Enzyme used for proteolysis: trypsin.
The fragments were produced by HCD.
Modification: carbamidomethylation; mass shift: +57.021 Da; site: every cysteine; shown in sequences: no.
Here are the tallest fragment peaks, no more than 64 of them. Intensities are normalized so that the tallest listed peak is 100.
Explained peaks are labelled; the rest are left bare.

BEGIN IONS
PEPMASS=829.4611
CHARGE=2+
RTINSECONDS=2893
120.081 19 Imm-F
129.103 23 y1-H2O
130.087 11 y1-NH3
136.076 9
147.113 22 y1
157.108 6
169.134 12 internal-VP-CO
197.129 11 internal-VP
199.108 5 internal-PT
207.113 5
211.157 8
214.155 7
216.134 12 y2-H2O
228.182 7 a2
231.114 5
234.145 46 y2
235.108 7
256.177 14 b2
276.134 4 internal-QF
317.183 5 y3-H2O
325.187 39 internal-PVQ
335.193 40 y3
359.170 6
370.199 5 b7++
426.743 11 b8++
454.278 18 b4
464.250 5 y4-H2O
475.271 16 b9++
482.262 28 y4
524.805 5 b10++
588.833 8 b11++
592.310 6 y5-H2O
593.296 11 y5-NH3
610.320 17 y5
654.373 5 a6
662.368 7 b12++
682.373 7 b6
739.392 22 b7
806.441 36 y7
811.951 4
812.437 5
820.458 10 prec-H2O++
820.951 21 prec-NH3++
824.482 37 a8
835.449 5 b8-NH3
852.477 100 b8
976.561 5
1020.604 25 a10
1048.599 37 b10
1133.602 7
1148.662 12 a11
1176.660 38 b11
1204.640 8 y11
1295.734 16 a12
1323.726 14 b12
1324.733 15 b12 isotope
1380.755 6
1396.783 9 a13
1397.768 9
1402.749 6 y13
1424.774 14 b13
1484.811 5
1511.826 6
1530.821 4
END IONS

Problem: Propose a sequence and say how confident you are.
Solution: RVPTPMGLPVQFTSK (very strong, 99%)

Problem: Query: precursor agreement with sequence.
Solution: Calculation gives m/z 829.4584, hence an error of +3.3 ppm.

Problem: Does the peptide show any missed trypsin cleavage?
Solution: The enzyme failed to cut after R1, giving a count of 1.